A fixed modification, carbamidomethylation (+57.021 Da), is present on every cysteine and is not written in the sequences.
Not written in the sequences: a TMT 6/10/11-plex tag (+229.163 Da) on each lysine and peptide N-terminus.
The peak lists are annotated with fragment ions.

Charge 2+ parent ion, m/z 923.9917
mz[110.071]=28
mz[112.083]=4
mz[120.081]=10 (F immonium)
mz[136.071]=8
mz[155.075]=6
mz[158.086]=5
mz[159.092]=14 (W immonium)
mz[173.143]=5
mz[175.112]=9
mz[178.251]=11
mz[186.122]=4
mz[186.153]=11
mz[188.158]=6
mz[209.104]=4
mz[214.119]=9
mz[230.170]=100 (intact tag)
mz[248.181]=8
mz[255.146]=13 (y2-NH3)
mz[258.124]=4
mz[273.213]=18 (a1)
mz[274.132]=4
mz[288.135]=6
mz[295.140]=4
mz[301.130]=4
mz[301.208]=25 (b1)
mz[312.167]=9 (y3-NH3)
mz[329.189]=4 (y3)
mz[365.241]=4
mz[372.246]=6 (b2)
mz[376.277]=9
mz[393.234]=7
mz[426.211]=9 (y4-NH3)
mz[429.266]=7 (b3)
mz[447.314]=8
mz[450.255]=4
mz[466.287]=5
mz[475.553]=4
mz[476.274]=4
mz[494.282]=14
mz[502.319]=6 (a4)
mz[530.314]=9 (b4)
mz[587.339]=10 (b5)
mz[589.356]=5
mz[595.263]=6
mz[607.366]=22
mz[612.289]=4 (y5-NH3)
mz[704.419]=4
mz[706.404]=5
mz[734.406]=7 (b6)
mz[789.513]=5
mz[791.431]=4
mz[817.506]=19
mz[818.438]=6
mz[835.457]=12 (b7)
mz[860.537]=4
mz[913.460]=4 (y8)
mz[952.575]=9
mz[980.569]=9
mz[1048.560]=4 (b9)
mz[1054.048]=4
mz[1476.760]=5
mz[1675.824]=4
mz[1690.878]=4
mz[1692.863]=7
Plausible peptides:
1. AAGTGFTVNVAWNGPR - secure
PTMs: only the fixed ones
Formula: C80[13C]4H128N23[15N]O23
Calculated monoisotopic mass: 1845.9689 Da
Share of listed intensity explained: 46%
Bonds covered: 10 of 15
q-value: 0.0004
Source protein: Protein deacetylase HDAC6 (HDAC6, Q9UBN7)
Location: 694-709
Organism: Homo sapiens
Observed mass: 1845.969 Da
Order taken from the database: V10-N13, G14-R16

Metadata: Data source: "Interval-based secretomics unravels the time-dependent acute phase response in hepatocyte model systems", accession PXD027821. The sample originates from Homo sapiens. Secretomes dried, processed by SP3, digested with trypsin/LysC, TMT-labelled, pooled, high-pH reversed-phase fractionated into 8 fractions; nanoLC C18 50 cm, DDA on Q Exactive Plus or Orbitrap Fusion Lumos. Conditions of this sample: material: secretome (cell culture supernatant). Enzyme: trypsin.